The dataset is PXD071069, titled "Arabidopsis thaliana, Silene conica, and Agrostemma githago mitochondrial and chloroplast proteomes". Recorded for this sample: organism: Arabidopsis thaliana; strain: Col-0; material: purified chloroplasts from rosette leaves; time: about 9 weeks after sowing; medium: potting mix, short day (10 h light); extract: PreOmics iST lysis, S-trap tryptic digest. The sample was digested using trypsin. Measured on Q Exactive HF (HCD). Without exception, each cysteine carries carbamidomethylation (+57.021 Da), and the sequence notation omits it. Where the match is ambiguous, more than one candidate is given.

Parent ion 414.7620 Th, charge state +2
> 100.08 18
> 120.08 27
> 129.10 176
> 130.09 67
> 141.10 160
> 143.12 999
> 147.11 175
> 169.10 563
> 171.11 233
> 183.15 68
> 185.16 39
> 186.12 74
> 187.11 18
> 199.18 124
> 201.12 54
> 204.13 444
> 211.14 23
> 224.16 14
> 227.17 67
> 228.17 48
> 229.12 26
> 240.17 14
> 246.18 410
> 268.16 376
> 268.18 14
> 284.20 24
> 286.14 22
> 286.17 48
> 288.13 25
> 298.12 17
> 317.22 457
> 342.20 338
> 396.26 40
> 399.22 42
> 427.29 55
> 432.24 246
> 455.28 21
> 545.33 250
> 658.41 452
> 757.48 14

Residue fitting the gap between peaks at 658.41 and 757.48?
The spacing of 99.07 matches valine (V), whose residue mass is 99.07.

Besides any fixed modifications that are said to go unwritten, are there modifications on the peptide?
Negative.

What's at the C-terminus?
Lysine, written K.

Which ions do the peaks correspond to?
y_1 +K 147.11, y_2 +G 204.13, y_3 +I 317.22, y_4 +D 432.24, y_5 +L 545.33, y_6 +L 658.41, y_7 +V 757.48, b_2 +AV 171.11, b_3 +L 284.20, y_1-H2O 129.10, y_1-NH3 130.09, y_2-H2O 186.12, y_2-NH3 187.11, a_2 143.12, internal LL-CO 199.18, internal LD-CO 201.12, internal LL 227.17, internal LD 229.12, internal DIG 286.14, internal LLD 342.20, internal LDIG 399.22, internal LLDI 455.28

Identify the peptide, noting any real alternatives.
AVLLDIGK (secure, 99%)

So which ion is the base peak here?
That's a_2 at m/z 143.12, in other words the first 2 residues (AV), charge 1+, minus CO.